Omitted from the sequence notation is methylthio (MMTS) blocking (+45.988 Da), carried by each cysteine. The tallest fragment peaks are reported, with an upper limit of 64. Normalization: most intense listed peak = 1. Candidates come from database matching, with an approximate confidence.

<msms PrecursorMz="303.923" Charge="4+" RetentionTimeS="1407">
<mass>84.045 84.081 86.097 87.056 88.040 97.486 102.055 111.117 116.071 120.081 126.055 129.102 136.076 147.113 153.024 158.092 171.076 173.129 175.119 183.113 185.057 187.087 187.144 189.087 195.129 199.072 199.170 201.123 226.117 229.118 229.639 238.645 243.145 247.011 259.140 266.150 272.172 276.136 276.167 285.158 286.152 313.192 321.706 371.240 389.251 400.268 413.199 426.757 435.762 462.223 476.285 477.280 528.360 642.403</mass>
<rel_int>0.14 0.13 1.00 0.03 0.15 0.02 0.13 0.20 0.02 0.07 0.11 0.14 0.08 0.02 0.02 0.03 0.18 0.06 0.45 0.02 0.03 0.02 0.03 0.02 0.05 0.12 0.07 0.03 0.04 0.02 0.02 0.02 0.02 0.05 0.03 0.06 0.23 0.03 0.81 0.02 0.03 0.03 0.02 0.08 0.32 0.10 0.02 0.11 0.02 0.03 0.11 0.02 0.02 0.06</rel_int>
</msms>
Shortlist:
1. IDNEVNKKPR [confident]
Formula: C51H89N17O17 | Precursor neutral mass: 1211.663 Da | Residues whose order the peaks leave open: I1-D2
Matched peaks: 86.097 -> immonium L/I; 175.119 -> y1; 272.172 -> y2; 88.040 -> immonium D; 84.045 -> immonium E-18; 102.055 -> immonium E; 84.081 -> immonium K-17; 426.757 -> y7-18^2; 400.268 -> y3; 371.240 -> y6^2; 642.403 -> y5; 201.123 -> a2; 313.192 -> y5-17^2; 158.092 -> y1-17; 87.056 -> immonium N; 321.706 -> y5^2; 435.762 -> y7^2; 528.360 -> y4; 229.118 -> b2

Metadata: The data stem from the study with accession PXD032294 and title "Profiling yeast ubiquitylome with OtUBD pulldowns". Source species: Saccharomyces cerevisiae. Sample conditions: material: whole cell lysate, affinity pulldown eluate; medium: YPD; time: mid-exponential phase. Digested with trypsin. Recorded on Q Exactive.